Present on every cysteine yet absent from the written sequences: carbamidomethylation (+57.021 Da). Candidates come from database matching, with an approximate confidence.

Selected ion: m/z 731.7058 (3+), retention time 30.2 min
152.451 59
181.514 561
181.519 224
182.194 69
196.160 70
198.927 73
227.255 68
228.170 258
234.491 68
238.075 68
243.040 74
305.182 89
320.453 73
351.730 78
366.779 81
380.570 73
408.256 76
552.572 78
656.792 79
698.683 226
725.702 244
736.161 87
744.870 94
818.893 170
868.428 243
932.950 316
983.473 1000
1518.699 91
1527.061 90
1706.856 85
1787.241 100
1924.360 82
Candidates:
1. VKTEVEIEEERDGFAGVSAK (0.90)
Modified residues: none; Monoisotopic mass: 2192.0961 Da; Bond coverage: 6 of 19; From protein: Uncharacterized protein (CHLRE_07g326750v5, A0A2K3DJK0); Protein positions: 22-41; Taxon: Chlamydomonas reinhardtii; Observed mass: 2192.096 Da; Order not shown by the fragments: E6-V17, S18-K20
Assignments: 228.170 b2 | 305.182 y3 | 698.683 y19 3+ | 725.702 precursor-H2O 3+ | 818.893 y15 2+ | 868.428 y16 2+ | 932.950 y17 2+ | 983.473 y18 2+

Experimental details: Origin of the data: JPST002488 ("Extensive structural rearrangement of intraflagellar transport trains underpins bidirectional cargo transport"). Biological source: Chlamydomonas reinhardtii. Experimental condition: strain: CC-4422 (dhc1b-3, mt+); genotype: dhc1b-3 temperature-sensitive dynein-2 heavy chain mutant; material: cilia; treatment: 34 °C for 10 hours, in situ DSSO cross-linking; medium: Tris-acetate-phosphate (TAP); extract: DSSO cross-linked peptides, size exclusion chromatography fraction; fraction: SEC C4. Digestion was done with trypsin. The mass spectrometer used for acquisition was Orbitrap Eclipse.